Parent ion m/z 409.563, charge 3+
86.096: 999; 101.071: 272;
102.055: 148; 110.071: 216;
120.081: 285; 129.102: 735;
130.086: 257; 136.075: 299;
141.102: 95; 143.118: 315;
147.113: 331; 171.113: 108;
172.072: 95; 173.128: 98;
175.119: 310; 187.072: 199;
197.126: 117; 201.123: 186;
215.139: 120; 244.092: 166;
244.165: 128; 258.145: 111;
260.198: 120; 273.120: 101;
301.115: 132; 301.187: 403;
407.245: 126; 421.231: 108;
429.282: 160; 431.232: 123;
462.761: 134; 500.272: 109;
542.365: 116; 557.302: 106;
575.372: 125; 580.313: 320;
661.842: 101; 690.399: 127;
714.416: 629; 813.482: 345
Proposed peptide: LGGGEVD(cam)LKGPK
Certainty: probable, 90%
Chemical formula: C53H91N15O18
Monoisotopic mass: 1225.6667 Da
Intensity explained: 64%
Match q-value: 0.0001
Species: Mus musculus
Precursor neutral mass: 1225.667 Da
Interpreted peaks: 147.113 (y1); 244.165 (y2); 301.187 (y3); 429.282 (y4); 542.365 (y5); 714.416 (y6); 813.482 (y7); 407.245 (y7 2+); 500.272 (y9 2+); 557.302 (y11 2+); 171.113 (b2); 129.102 (y1-H2O); 130.086 (y1-NH3); 462.761 (y8-H2O 2+); 143.118 (a2); 172.072 (internal-GGG); 187.072 (internal-GE); 244.092 (internal-GGE); 301.115 (internal-GGGE); 86.096 (imm(L/I)); 102.055 (imm(E))

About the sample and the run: Species sampled: Mus musculus. The sample: material: keratinocytes; genotype: Cre-inducible TurboID-MAP3K1 transgenic. enzyme=trypsin. Spectra from Orbitrap Eclipse, fragmentation method HCD.